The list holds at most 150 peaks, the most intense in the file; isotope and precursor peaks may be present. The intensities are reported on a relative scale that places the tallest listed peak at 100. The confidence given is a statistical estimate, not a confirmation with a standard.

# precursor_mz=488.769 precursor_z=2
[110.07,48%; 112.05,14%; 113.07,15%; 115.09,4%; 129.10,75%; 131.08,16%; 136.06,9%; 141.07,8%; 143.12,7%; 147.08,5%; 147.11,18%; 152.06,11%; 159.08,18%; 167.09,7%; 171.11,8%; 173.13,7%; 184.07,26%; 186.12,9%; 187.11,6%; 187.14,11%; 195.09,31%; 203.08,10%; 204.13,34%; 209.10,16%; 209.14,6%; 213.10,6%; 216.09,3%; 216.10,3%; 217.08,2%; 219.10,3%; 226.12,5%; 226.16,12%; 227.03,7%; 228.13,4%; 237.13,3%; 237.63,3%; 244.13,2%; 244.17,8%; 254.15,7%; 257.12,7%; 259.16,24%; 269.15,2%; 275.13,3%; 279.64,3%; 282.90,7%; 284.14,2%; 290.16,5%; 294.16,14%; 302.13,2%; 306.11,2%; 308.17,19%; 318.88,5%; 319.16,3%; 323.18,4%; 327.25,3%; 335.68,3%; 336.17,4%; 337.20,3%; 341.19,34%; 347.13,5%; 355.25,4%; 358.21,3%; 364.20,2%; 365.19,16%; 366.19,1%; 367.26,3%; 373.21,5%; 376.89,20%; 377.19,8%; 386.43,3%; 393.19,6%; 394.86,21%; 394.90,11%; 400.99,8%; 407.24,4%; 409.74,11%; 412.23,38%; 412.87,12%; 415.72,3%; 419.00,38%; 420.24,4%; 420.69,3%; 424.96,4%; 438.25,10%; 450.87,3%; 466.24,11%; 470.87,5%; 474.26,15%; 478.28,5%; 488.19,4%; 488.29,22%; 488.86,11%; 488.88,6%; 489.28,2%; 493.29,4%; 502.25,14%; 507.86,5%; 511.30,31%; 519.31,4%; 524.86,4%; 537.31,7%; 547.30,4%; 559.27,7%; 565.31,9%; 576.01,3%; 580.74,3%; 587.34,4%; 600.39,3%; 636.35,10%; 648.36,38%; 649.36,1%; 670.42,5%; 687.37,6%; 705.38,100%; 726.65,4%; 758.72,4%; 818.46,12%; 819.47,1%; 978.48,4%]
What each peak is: 147.11 y1+; 204.13 y2+; 341.19 y3+; 412.23 y4+; 511.30 y5+; 648.36 y6+; 705.38 y7+; 818.46 y8+; 409.74 y8++; 159.08 b2+; 466.24 b5+; 565.31 b6+; 636.35 b7+; 415.72 b9++; 129.10 y1-H2O+; 186.12 y2-H2O+; 187.11 y2-NH3+; 323.18 y3-H2O+; 141.07 b2-H2O+; 254.15 b3-H2O+; 547.30 b6-H2O+; 131.08 a2+; 244.17 a3+; 438.25 a5+; 537.31 a6+; 294.16 internal GHV; 308.17 internal IGH; 365.19 internal GHVA; 407.24 internal IGHV; 110.07 H immonium; 366.19 internal GHVA M+1; 649.36 y6+ M+1; 819.47 y8+ M+1
Possible identities: {"GTIGHVAHGK": 0.99}
Formula: C42H69N15O12; Share of listed intensity explained: 50%; Bonds covered: 8 of 9; Observed mass: 975.523 Da

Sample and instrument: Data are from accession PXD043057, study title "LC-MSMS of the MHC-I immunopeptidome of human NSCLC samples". The sample originates from Homo sapiens. Experimental condition: material: lung tumor tissue; clinical group: non-small cell lung carcinoma; extract: MHC class I immunoprecipitation (W6/32), eluted peptides. The peptides were not produced by a protease digestion step. Spectrometer: orbitrap.